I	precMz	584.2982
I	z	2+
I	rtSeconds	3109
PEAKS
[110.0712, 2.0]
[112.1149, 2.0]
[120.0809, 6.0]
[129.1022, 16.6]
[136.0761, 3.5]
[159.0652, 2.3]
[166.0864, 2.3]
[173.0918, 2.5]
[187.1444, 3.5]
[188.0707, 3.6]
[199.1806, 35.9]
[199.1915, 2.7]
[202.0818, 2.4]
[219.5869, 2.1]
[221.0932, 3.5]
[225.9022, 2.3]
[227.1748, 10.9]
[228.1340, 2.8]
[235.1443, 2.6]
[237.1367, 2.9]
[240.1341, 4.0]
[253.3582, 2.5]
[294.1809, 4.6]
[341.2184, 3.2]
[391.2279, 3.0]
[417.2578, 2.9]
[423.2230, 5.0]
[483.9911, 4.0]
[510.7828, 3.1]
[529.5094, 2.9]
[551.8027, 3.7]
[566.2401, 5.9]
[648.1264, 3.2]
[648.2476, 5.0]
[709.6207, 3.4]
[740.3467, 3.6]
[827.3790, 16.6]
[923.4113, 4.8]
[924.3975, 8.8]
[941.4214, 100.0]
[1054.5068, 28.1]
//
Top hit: ILNSSTEEKF
Confidence: near certain, 99%
Mods: none
Chemical formula: C51H82N12O19
Monoisotopic mass: 1166.5819 Da
Mass error: -0.1 ppm
Backbone bonds with an ion: 7 of 9
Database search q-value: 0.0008
Protein match: Erbin (ERBIN, Q96RT1)
Organism: Homo sapiens
Neutral mass: 1166.582 Da
Annotated peaks: 120.0809: imm(F), 166.0864: y1, 199.1806: a2, 202.0818: internal NS, 227.1748: b2, 228.1340: internal LN, 294.1809: y2, 341.2184: b3, 423.2230: y3, 740.3467: y6, 827.3790: y7, 923.4113: y8-18, 924.3975: y8-17, 941.4214: y8, 1054.5068: y9

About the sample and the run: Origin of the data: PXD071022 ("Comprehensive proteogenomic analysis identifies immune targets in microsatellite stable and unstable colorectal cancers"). Species: Homo sapiens. Conditions of this sample: material: primary tumor tissue (colon); clinical group: mucinous adenocarcinoma; extract: HLA class I peptides (W6/32 immunoprecipitation). The spectra come from peptides that were not subjected to protease digestion. Mass spectrometer used: Orbitrap Ascend.